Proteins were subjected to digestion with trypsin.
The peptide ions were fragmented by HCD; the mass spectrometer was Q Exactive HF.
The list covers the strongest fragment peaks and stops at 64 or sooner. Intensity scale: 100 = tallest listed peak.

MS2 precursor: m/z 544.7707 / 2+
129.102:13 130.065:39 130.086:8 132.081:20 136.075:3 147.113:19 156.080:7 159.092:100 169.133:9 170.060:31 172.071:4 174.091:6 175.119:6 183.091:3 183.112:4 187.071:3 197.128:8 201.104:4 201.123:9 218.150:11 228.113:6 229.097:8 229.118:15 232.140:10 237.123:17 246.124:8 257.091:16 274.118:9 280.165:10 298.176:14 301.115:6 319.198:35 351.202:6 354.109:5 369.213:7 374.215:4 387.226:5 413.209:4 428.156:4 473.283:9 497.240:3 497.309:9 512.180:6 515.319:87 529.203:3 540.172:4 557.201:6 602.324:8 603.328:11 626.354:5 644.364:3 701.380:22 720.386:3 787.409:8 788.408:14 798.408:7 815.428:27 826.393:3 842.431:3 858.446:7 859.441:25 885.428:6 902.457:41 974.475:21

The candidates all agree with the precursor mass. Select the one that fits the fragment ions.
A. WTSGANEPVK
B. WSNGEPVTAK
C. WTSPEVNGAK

The answer is B, WSNGEPVTAK. Matched b and y ion counts: 2 for A, 9 for B and 3 for C.

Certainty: 99%
Explained peaks: 147.113 -> y1, 218.150 -> y2, 319.198 -> y3, 515.319 -> y5, 644.364 -> y6, 701.380 -> y7, 815.428 -> y8, 902.457 -> y9, 274.118 -> b2, 129.102 -> y1-H2O, 130.086 -> y1-NH3, 201.123 -> y2-NH3, 497.309 -> y5-H2O, 626.354 -> y6-H2O, 885.428 -> y9-NH3, 428.156 -> b4-NH3, 557.201 -> b5-NH3, 246.124 -> a2, 169.133 -> int(PV-CO), 172.071 -> int(NG), 187.071 -> int(GE), 197.128 -> int(PV), 280.165 -> int(PVT-H2O), 298.176 -> int(PVT), 301.115 -> int(NGE), 369.213 -> int(PVTA), 159.092 -> immonium W